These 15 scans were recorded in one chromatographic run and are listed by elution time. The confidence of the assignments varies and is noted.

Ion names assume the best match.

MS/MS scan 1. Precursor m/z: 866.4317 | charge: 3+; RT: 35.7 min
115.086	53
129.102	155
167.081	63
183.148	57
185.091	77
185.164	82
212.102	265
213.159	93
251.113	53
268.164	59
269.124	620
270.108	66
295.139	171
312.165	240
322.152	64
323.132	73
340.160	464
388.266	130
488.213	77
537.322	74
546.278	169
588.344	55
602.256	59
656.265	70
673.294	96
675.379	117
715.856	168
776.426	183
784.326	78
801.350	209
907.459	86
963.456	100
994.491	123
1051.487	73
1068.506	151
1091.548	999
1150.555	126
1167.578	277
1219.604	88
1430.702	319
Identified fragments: 129.102 y1-18, 167.081 internal-PS-18, 185.091 internal-PS, 212.102 internal-PN, 268.164 internal-GPL, 269.124 internal-PNG, 270.108 internal-PGD, 323.132 b4-18, 340.160 internal-NAGP, 388.266 y3, 488.213 b5, 546.278 y10(2+), 588.344 y5, 602.256 internal-PGDFAN, 656.265 b7-17, 673.294 b7, 675.379 y6, 715.856 y14(2+), 776.426 y7, 784.326 b9-17, 801.350 b9, 907.459 y8, 994.491 y9, 1051.487 b12-17, 1068.506 b12, 1091.548 y10, 1150.555 b13-17, 1167.578 b13, 1219.604 y12, 1430.702 y14
Sequence: APGDFANAGPLGVPNGAPSMTSAEAR(me)K (confidence 75%); else APGDFANAGPLGVPNGAPSMTSAE(me)ARK (confidence 10%); else something else (confidence 15%)
Same sequence; the site is what is uncertain.

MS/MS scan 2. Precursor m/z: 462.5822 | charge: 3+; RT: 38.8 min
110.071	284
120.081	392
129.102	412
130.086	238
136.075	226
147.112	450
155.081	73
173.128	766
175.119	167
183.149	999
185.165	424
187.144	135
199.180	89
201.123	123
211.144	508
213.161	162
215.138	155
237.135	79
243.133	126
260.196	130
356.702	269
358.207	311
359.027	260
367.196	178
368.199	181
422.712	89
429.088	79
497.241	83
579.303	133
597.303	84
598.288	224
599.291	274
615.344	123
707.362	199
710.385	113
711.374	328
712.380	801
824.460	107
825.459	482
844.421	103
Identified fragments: 110.071 Imm-H, 120.081 Imm-F, 173.128 a2, 175.119 y1, 201.123 b2, 422.712 y6(2+), 579.303 y4, 597.303 b10-18(2+), 707.362 y5, 844.421 y6
Sequence: SILEVHQAFWR (confidence 85%); else something else (confidence 15%)

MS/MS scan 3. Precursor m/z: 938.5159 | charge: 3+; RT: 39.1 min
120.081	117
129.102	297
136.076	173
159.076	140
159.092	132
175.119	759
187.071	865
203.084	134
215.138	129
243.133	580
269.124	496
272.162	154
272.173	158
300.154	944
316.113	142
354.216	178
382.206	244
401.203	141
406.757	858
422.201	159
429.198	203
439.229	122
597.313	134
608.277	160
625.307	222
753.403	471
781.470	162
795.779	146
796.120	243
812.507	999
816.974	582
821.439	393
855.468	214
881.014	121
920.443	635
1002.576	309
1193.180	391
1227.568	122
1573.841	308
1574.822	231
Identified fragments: 159.076 a2, 159.092 Imm-W, 175.119 y1, 187.071 b2, 215.138 internal-LT, 243.133 internal-EL, 269.124 internal-PGN, 272.162 a3, 300.154 b3, 382.206 internal-PGNL, 401.203 a4, 406.757 y6(2+), 429.198 b4, 439.229 internal-PGNLG, 625.307 internal-PGNLGW, 812.507 y6, 816.974 y14(2+), 881.014 y15(2+), 1002.576 y17(2+), 1193.180 y21(2+)
Sequence: GELEPGNLGWKPPLLTSPDPE(me)IRKR (confidence 15%); else GELEPGNLGWKPPLLTSPDPEIRK(me)R (confidence 10%); else GELEPGNLGWKPPLLTSPDPEIR(me)KR (confidence 10%); else something else (confidence 65%)
Same sequence; the site is what is uncertain.

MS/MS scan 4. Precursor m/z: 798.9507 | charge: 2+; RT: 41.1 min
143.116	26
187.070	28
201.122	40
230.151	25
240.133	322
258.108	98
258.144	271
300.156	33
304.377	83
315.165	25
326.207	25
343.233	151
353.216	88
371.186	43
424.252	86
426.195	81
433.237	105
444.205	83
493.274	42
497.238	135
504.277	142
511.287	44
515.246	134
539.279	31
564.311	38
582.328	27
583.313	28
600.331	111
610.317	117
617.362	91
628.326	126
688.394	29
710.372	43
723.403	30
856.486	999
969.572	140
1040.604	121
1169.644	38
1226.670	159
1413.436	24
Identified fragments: -
Sequence: no peptide assigned

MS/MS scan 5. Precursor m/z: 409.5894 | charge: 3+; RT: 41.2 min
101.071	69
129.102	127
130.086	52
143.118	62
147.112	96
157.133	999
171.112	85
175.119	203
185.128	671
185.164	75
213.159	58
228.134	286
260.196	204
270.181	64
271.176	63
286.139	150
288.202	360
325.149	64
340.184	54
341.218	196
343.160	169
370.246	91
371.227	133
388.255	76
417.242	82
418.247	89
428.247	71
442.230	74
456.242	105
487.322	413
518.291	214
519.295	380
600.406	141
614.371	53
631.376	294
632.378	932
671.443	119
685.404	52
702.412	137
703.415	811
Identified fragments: 101.071 Imm-Q, 129.102 y1-18, 130.086 y1-17, 143.118 a2, 147.112 y1, 171.112 b2, 260.196 y2, 286.139 b3, 370.246 y3-18, 371.227 y3-17, 388.255 y3, 428.247 a5, 456.242 b5, 487.322 y4, 600.406 y5, 671.443 y6
Sequence: IGDLGVAIVQIK via the M+1 peak (confidence 99%)

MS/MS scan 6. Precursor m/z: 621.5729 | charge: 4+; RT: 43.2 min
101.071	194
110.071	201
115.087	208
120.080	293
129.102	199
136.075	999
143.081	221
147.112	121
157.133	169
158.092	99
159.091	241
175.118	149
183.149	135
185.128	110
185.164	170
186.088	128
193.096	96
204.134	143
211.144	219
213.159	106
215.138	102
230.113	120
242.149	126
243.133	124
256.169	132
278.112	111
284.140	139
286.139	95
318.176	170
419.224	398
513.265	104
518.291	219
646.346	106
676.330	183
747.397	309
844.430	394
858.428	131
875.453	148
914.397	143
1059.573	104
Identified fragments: 101.071 Imm-Q, 115.087 a2, 129.102 y1-18, 136.075 Imm-Y, 143.081 b2, 147.112 y1, 157.133 internal-AI-28, 185.128 internal-AI, 204.134 y2, 215.138 internal-LT, 230.113 internal-TQ, 243.133 internal-IE, 278.112 internal-GGY, 318.176 y3, 419.224 y4, 513.265 b5, 518.291 y5, 646.346 y6, 676.330 b6, 747.397 y7
Sequence: AAIEQYLTGGYN(deam)AAAIKTQVTNGK (confidence 85%); else AAIEQYLTGGYNAAAIKTQVTNGK via the M+1 peak (confidence 5%)
The extra dalton could be deamidation or an isotope peak.

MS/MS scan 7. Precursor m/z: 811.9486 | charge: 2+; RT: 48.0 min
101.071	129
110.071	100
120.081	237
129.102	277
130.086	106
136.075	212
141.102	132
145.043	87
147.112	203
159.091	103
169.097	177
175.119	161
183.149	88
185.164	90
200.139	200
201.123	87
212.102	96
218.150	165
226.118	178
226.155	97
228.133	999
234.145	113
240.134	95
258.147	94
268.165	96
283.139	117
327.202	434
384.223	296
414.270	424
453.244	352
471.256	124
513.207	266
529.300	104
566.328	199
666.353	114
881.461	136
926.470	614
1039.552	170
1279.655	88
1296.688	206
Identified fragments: 110.071 Imm-H, 129.102 y1-18, 130.086 y1-17, 136.075 Imm-Y, 147.112 y1, 200.139 a2, 201.123 y2-17, 218.150 y2, 228.133 b2, 268.165 internal-PVA, 327.202 b3, 384.223 b4, 414.270 y4, 453.244 b5-18, 471.256 b5, 513.207 internal-PYHD, 529.300 y5, 566.328 b6-18, 666.353 y6, 926.470 y8, 1039.552 y9, 1279.655 y12-17, 1296.688 y12
Sequence: (carb)-AIVGSLLPYHDPVAK (confidence 45%); else (carb)-ALVGSLLPYHDPVAK (confidence 45%)
Leucine and isoleucine cannot be told apart here.

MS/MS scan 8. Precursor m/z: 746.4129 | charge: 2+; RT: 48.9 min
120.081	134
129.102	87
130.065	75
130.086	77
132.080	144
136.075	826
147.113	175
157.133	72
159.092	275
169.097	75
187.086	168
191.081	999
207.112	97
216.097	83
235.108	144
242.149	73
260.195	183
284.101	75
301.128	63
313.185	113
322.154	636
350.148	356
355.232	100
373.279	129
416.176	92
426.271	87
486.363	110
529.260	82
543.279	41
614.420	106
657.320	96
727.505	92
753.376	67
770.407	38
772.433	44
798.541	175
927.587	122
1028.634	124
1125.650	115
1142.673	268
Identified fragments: 129.102 y1-18, 130.086 y1-17, 136.075 Imm-Y, 147.113 y1, 159.092 Imm-W, 242.149 internal-IQ, 260.195 y2, 301.128 internal-WN, 313.185 internal-AIQ, 322.154 a2, 350.148 b2, 355.232 internal-IQI, 373.279 y3, 416.176 internal-NSE(me)A, 426.271 internal-AIQI, 486.363 y4, 614.420 y5, 727.505 y6, 798.541 y7, 1028.634 y9, 1125.650 y10-17, 1142.673 y10
Sequence: YWNSE(me)AIQIIIK (confidence 55%); else something else (confidence 45%)

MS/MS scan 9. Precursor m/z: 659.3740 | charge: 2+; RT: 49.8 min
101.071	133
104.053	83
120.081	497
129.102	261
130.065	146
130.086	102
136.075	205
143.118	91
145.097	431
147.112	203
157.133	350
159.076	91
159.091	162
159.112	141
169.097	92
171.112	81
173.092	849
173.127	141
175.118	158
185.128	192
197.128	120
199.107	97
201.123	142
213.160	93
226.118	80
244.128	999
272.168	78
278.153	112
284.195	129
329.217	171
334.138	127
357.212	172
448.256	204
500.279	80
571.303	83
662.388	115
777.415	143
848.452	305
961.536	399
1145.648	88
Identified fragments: -
Sequence: not identified

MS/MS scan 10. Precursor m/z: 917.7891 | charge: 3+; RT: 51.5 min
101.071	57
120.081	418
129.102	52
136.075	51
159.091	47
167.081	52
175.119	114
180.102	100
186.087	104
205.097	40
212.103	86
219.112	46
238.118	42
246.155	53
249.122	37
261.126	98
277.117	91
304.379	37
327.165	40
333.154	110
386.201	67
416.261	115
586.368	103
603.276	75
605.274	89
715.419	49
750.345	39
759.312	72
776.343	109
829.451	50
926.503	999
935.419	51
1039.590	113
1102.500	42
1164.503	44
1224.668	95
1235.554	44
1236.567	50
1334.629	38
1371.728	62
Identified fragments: 101.071 Imm-Q, 120.081 Imm-F, 175.119 y1, 186.087 internal-GQ, 205.097 internal-FG, 212.103 internal-NP, 219.112 internal-AF, 246.155 y2, 249.122 internal-FE-28, 261.126 b2, 277.117 internal-FE, 327.165 internal-PSAA, 333.154 internal-FGQ, 416.261 y4, 586.368 y6, 603.276 internal-PSAAFE, 605.274 b5, 759.312 b7-17, 776.343 b7, 829.451 y8, 926.503 y9, 1039.590 y10, 1102.500 b11, 1224.668 y12, 1371.728 y13
Sequence: IM(ox)MNVGNPSAAFEFGQIPNEGIGLAR via the M+2 peak (confidence 90%); else IMM(ox)NVGNPSAAFEFGQIPNEGIGLAR via the M+2 peak (confidence 10%)
Same sequence; the site is what is uncertain.

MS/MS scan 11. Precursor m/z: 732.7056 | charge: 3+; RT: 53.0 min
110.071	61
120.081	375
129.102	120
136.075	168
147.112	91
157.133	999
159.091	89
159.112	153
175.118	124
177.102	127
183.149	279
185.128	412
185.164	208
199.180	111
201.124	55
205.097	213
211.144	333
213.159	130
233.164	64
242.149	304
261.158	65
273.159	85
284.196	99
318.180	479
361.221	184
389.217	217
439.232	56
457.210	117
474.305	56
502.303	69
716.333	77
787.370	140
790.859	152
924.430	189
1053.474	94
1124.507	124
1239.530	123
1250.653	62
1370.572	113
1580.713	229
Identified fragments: 110.071 Imm-H, 120.081 Imm-F, 136.075 Imm-Y, 157.133 a2, 175.118 y1, 177.102 internal-GF-28, 183.149 internal-IP-28, 185.128 b2, 205.097 internal-GF, 211.144 internal-IP, 233.164 internal-FI-28, 242.149 b3, 261.158 internal-FI, 318.180 internal-IGF, 361.221 a4, 389.217 b4, 439.232 y3, 457.210 internal-PLMD, 474.305 a5, 502.303 b5, 716.333 y5, 787.370 y6, 790.859 y13(2+), 924.430 y7, 1053.474 y8, 1124.507 y9, 1239.530 y10, 1370.572 y11, 1580.713 y13
Sequence: AIGFIIPLMDAEHANYYTR via the M+1 peak (confidence 99%)

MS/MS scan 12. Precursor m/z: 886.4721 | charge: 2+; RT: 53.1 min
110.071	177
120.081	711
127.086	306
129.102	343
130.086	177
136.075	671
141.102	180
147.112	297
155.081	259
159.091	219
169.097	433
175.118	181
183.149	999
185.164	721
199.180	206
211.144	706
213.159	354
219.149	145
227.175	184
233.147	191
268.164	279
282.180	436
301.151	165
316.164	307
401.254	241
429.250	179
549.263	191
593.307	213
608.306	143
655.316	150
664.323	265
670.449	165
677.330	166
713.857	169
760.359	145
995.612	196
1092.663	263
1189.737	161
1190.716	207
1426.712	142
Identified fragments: 110.071 Imm-H, 120.081 Imm-F, 183.149 a2, 211.144 b2, 233.147 y2, 282.180 b3, 301.151 internal-SNV, 316.164 internal-PAF, 401.254 a4, 429.250 b4, 655.316 b12-18(2+), 664.323 b12(2+), 713.857 b13(2+), 1426.712 b13
Sequence: LPAFFENLGHSNVILT (confidence 80%); else something else (confidence 20%)

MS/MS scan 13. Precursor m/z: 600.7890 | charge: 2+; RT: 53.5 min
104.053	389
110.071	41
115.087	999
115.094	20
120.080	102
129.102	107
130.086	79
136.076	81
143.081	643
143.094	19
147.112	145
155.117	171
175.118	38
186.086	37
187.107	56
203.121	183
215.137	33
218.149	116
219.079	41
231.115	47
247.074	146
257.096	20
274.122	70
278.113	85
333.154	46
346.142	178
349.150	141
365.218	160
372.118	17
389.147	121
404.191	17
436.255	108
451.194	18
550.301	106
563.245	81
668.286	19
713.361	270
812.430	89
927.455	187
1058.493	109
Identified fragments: 104.053 Imm-M, 115.087 a1, 120.080 Imm-F, 129.102 y1-18, 130.086 y1-17, 136.076 Imm-Y, 143.081 b1, 147.112 y1, 186.086 internal-NA, 218.149 y2, 219.079 internal-MD-28, 247.074 internal-MD, 274.122 b2, 278.113 internal-YN, 333.154 internal-NAF, 346.142 internal-MDV, 349.150 internal-YNA, 365.218 y3, 389.147 b3, 404.191 internal-NAFA, 436.255 y4, 550.301 y5, 713.361 y6, 812.430 y7, 927.455 y8, 1058.493 y9
Sequence: (carb)-VMDVYNAFAK (confidence 85%); else something else (confidence 15%)

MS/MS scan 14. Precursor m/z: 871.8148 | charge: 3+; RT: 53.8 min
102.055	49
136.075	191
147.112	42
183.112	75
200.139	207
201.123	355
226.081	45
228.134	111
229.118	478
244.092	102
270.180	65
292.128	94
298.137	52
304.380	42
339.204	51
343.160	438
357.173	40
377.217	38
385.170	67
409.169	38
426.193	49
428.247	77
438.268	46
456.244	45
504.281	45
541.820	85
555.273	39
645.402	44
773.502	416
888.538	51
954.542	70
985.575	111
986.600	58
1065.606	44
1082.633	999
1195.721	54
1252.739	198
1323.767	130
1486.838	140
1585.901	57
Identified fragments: -
Sequence: none found

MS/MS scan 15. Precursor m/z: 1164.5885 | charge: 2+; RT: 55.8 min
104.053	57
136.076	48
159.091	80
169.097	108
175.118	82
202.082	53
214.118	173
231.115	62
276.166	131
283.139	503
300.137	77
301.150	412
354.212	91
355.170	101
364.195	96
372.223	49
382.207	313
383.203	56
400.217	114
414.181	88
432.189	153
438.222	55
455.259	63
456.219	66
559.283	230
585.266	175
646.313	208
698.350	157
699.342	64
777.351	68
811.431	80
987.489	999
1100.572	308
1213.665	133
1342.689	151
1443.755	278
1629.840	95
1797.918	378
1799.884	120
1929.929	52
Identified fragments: 104.053 Imm-M, 159.091 Imm-W, 169.097 internal-PA, 175.118 y1, 202.082 internal-NS, 214.118 b2, 231.115 internal-VM, 283.139 b3-18, 300.137 internal-MPA, 301.150 b3, 372.223 a4, 382.207 b4-18, 400.217 b4, 432.189 internal-NSVM, 456.219 internal-PAWT, 559.283 y5, 646.313 y6, 698.350 internal-PAWTE(me)V, 699.342 b7, 777.351 y7, 987.489 y9, 1100.572 y10, 1342.689 y12, 1443.755 y13, 1629.840 y14, 1797.918 y16
Sequence: VNSVMPAWTE(me)VLPLMSPGE(me)SR (confidence 75%); else VNSVMPAWTE(me)VLPLMSPGESR(me) (confidence 10%); else something else (confidence 15%)
Same sequence; the site is what is uncertain.

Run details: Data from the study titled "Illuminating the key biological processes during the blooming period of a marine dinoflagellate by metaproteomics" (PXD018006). The sample derives from Prorocentrum donghaiense. Metaproteomic comparison of field-collected cells of the bloom-forming marine dinoflagellate Prorocentrum donghaiense at non-bloom, mid-bloom and late-bloom stages, asking how high biomass growth is sustained under low CO2 and inorganic nutrients. The deposited runs appear to be high-pH fractions of peptide samples. Conditions of this sample: material: cells (field phytoplankton); setting: coastal sea, dinoflagellate bloom area; extract: tryptic peptides, high-pH reversed-phase fraction. Enzymatic digestion was performed using trypsin. Measured on Q Exactive HF (HCD).